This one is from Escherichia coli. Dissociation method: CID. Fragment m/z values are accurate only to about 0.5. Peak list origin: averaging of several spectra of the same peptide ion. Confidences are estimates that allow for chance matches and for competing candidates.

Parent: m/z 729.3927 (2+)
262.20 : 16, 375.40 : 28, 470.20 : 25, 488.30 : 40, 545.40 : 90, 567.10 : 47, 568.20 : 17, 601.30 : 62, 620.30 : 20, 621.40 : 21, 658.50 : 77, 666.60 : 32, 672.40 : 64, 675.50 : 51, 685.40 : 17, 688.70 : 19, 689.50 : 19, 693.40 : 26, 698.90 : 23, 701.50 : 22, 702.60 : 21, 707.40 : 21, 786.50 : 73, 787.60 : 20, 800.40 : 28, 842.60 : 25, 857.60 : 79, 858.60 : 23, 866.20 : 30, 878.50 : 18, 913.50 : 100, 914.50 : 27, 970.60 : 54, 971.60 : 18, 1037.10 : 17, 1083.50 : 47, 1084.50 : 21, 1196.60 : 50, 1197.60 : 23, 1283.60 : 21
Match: Q[-17.0265]M[+15.9949]TQLAQLGLLSR
Match confidence: 0.99
Formula: C62H108N18O20S; Bonds covered: 8 of 12; Protein's organism: Escherichia coli; Order not fixed by the main ion series: Q1-Q4, G9-L10
Annotated peaks: 262.20: y(2), 375.40: y(3), 470.20: b(4)-18, 488.30: y(4) or b(4), 545.40: y(5), 601.30: b(5), 658.50: y(6), 672.40: b(6), 786.50: y(7), 787.60: y(7) M+1, 800.40: b(7), 857.60: y(8), 858.60: y(8) M+1, 913.50: b(8), 914.50: b(8) M+1, 970.60: y(9), 971.60: y(9) M+1, 1083.50: b(10), 1084.50: b(10) M+1, 1196.60: b(11), 1197.60: b(11) M+1, 1283.60: b(12)